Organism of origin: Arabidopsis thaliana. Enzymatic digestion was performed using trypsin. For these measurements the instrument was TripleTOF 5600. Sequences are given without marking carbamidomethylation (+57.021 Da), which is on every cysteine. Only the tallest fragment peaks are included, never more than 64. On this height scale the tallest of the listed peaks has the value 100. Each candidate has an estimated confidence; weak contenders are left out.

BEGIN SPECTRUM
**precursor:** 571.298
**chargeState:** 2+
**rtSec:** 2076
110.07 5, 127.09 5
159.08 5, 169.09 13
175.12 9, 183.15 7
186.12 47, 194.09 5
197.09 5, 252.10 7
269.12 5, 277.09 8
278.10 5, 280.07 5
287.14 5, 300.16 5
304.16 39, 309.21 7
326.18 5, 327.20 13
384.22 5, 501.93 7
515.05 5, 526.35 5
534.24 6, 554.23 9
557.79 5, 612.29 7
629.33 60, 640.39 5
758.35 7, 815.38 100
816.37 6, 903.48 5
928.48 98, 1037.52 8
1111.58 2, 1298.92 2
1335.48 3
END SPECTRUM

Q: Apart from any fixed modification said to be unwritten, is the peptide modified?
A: None.

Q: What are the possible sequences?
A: NVLGEPIDER - very high, 99%

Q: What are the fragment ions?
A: 175.12 -> y1 | 186.12 -> a2 | 197.09 -> b2-17 | 300.16 -> int LGE | 304.16 -> y2 | 327.20 -> b3 | 384.22 -> b4 | 612.29 -> y5-17 | 629.33 -> y5 | 758.35 -> y6 | 815.38 -> y7 | 928.48 -> y8